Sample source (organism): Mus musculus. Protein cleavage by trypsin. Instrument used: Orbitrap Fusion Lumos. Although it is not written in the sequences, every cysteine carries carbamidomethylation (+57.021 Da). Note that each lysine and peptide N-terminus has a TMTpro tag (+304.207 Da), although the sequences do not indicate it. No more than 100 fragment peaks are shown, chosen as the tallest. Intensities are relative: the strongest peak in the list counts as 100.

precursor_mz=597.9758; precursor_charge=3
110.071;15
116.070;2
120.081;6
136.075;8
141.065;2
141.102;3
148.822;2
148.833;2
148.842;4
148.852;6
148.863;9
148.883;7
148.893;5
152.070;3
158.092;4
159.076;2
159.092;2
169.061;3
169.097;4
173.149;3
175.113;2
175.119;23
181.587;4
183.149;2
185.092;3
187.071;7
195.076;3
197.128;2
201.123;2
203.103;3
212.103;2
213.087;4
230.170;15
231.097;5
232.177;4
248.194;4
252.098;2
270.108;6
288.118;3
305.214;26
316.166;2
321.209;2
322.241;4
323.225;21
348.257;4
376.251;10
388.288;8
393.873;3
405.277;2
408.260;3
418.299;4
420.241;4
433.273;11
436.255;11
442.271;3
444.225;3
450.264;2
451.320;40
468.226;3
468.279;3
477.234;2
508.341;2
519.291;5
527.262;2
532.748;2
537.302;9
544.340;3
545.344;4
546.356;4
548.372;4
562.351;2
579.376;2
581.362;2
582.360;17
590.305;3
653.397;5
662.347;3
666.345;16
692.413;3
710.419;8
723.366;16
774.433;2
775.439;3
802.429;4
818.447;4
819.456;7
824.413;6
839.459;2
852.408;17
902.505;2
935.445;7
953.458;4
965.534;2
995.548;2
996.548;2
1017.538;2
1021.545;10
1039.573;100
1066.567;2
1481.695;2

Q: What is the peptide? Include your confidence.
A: MTEGETEGAMK
Confidence: 0.99

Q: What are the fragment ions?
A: 270.108 = TEG-H2O internal, 288.118 = TEG internal, 305.214 = cleaved tag, 408.260 = a1, 436.255 = b1, 451.320 = y1, 519.291 = b2-H2O, 537.302 = b2, 582.360 = y2, 653.397 = y3, 666.345 = b3, 692.413 = y4-H2O, 710.419 = y4, 723.366 = b4, 824.413 = a5, 839.459 = y5, 852.408 = b5, 935.445 = b6-H2O, 953.458 = b6

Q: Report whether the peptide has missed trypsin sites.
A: None.

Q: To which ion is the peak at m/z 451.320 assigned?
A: m/z 451.320, ion y1, the last residue (K), charge 1+.

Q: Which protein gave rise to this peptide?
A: Optineurin (Optn, Q8K3K8), residues 193 to 203.